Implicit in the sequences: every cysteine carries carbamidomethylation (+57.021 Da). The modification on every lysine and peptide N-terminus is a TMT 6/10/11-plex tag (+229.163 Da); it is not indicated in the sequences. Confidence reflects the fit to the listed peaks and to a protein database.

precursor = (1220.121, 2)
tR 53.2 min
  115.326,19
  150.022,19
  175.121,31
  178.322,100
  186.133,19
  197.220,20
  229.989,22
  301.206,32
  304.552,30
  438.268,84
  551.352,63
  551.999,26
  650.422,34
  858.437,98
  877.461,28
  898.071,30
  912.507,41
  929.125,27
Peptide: AHIVFDFHQAADGIQEQQR
Confidence in the match: 90%
Modified residues: only the fixed ones
Theoretical neutral mass: 2438.2294 Da
Bond coverage: 7 of 18
Protein: Adenylosuccinate synthetase isozyme 2 (ADSS2, P30520)
Position in protein: 133-151
Organism: Homo sapiens
Peaks accounted for: y1 (175.121); y7 (858.437); b1 (301.206); b2 (438.268); b3 (551.352); b4 (650.422); b6 (912.507)

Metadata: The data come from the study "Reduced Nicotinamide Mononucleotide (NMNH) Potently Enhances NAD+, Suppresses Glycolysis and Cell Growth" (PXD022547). Taxon: Homo sapiens. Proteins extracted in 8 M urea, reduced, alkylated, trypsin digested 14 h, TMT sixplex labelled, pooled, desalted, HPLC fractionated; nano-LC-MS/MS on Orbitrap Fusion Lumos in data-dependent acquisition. Sample conditions: material: cultured cells. Enzyme: trypsin. Fragmentation was carried out by HCD, with Orbitrap Fusion Lumos as the instrument.